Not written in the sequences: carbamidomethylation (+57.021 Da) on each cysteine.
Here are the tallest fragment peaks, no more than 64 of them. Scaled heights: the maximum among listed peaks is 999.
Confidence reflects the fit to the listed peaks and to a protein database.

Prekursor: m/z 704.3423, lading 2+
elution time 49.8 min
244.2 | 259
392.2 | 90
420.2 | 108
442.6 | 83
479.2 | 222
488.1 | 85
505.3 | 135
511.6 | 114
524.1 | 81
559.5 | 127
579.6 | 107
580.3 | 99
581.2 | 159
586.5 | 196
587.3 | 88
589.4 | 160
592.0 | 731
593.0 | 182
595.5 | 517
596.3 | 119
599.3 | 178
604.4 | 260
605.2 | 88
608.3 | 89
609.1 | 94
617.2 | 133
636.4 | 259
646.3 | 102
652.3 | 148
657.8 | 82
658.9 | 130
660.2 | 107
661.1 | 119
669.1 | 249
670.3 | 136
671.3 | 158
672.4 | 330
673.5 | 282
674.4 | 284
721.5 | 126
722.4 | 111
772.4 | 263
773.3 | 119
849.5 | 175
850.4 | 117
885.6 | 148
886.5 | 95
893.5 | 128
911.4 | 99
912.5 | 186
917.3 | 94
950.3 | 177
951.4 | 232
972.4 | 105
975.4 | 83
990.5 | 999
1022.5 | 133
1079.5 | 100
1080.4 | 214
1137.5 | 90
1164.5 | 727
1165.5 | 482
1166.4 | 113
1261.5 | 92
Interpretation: AEQETQEINAFK
Certainty: 99%
Mass error: +1.6 ppm
Bonds covered: 8 of 11
Residues the ladder does not order: A1-E2, N9-F11
Peak annotations:
| m/z | ion |
|---|---|
| 479.2 | y4 |
| 592.0 | y5 |
| 593.0 | y5 isotope |
| 595.5 | y10-H2O++ |
| 604.4 | y10++ |
| 669.1 | b6-H2O or y11++ |
| 721.5 | y6 |
| 849.5 | y7 |
| 850.4 | y7 isotope |
| 911.4 | b8-H2O |
| 950.3 | y8 |
| 1079.5 | y9 |
| 1261.5 | b11 |

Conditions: Sample origin: Drosophila melanogaster. Sample details: material: whole larvae; genotype: act-Gal4, Gal80ts > UAS-Ihog-RFP; treatment: RFP-Trap pull-down of Ihog-RFP; time: 18 h transgene expression; extract: RFP-Trap immunoprecipitate. The peptides come from proteins digested with trypsin. The mass spectrometer used was LTQ Orbitrap Velos, with CID as the fragmentation method. Fragment m/z values are accurate only to about 0.5.